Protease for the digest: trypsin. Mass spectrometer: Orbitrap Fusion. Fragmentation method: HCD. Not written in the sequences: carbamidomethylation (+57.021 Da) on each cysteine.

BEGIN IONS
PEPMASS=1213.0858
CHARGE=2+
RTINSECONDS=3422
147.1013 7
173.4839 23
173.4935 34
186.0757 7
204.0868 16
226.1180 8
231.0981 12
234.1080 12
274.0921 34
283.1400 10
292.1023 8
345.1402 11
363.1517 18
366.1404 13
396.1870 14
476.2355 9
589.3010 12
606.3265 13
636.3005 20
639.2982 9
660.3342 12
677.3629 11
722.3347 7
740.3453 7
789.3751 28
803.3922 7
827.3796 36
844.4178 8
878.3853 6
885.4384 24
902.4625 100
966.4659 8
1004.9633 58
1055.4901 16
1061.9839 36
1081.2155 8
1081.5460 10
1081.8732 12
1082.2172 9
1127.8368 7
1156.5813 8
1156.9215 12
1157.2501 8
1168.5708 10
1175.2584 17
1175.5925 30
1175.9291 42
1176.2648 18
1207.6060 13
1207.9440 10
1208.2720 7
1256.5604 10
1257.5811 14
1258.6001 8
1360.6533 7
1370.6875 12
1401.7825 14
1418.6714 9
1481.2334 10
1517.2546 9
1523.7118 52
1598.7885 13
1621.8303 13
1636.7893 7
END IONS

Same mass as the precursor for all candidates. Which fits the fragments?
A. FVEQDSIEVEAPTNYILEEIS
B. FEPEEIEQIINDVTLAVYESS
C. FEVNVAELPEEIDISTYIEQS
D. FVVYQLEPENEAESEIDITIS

Option C, FEVNVAELPEEIDISTYIEQS. Totals of matched b and y ions: 1 for A, 0 for B, 16 for C and 0 for D.

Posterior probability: 99%
Peaks accounted for: 234.1080 [y(2)], 345.1402 [y(3)-H2O], 363.1517 [y(3)], 476.2355 [y(4)], 589.3010 [b(5)], 639.2982 [y(5)], 660.3342 [b(6)], 722.3347 [y(6)-H2O], 740.3453 [y(6)], 789.3751 [b(7)], 827.3796 [y(7)], 885.4384 [b(8)-NH3], 902.4625 [b(8)], 1055.4901 [y(9)], 1168.5708 [y(10)], 1370.6875 [b(12)], 1523.7118 [y(13)], 1598.7885 [b(14)], 1636.7893 [y(14)]